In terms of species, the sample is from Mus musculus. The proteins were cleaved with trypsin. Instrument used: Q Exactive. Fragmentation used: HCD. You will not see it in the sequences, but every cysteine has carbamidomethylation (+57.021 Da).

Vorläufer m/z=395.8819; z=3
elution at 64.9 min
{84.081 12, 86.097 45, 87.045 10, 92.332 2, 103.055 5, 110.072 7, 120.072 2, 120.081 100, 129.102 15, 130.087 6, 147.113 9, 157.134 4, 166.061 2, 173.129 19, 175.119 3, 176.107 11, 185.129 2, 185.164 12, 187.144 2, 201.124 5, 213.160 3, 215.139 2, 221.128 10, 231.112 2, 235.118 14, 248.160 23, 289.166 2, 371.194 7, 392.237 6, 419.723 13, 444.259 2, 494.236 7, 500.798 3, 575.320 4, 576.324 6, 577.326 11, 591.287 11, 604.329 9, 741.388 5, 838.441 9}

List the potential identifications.
FTVPHLQDTK
Match probability: 0.99
Other possibilities: none close

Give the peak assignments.
  84.081 imm(K-17)
  86.097 imm(L/I)
  110.072 imm(H)
  120.081 imm(F)
  129.102 y1-18
  130.087 y1-17
  147.113 y1
  173.129 internal-TV-28
  201.124 internal-TV
  221.128 a2
  231.112 b2-18
  235.118 internal-PH
  248.160 y2
  371.194 y6^2
  419.723 y7^2
  494.236 internal-HLQD
  591.287 internal-PHLQD
  604.329 y5
  741.388 y6
  838.441 y7

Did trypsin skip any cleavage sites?
Zero.

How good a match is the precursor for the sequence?
Referenced to the computed m/z of 395.8803, the error is +4.1 ppm.

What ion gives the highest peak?
The peak at m/z 120.081 is the ion imm(F), which here means the immonium ion of phenylalanine.

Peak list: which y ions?
y1, y2, y5, y6 and y7.